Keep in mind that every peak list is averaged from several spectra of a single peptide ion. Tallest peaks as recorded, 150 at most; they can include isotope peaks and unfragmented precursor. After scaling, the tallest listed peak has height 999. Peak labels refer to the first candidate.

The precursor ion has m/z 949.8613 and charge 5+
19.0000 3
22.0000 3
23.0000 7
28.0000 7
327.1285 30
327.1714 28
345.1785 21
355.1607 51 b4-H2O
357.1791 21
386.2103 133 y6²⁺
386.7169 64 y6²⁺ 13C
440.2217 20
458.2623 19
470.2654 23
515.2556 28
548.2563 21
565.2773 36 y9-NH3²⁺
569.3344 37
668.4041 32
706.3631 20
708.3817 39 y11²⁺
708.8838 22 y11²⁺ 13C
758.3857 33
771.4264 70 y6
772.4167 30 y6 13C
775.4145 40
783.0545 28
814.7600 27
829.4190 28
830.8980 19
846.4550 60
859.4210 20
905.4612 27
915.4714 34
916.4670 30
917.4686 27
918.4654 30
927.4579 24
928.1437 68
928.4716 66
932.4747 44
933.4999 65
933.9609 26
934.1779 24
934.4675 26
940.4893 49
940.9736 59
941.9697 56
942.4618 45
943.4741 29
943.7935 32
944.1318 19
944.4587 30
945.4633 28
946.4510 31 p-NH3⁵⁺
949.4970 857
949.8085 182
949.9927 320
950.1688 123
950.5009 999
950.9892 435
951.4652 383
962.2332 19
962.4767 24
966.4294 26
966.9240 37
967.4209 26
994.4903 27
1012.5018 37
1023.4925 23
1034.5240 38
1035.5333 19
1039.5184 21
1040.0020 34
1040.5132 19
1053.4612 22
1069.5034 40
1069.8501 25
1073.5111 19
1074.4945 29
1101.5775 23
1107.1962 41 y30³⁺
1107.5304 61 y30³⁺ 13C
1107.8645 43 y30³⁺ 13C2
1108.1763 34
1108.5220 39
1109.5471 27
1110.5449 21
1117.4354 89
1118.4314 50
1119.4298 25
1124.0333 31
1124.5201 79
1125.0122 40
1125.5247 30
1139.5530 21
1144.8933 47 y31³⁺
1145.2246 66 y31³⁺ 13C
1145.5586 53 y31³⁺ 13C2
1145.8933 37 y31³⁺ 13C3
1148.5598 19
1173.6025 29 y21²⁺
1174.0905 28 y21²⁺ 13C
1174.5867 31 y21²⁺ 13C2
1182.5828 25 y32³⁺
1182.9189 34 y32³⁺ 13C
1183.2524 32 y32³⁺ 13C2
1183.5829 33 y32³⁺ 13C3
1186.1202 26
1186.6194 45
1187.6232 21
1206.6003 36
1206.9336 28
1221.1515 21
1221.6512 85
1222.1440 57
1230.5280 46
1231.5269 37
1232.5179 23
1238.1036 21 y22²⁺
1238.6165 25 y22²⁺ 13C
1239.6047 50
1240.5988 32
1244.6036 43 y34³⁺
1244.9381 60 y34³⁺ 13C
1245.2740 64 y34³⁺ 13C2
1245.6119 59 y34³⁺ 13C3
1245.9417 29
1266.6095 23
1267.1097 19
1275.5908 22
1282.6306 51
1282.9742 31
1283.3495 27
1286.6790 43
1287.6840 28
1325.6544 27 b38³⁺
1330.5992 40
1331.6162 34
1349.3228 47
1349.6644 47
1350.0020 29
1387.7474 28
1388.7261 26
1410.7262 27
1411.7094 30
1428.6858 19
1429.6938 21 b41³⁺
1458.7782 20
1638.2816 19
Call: GDSILSQAEIDALLNGDSEVKDEPTASVSGESDIRPYDPNTQRR - toss-up, 60%

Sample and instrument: Organism of origin: Escherichia coli. Note that fragmentation was by HCD.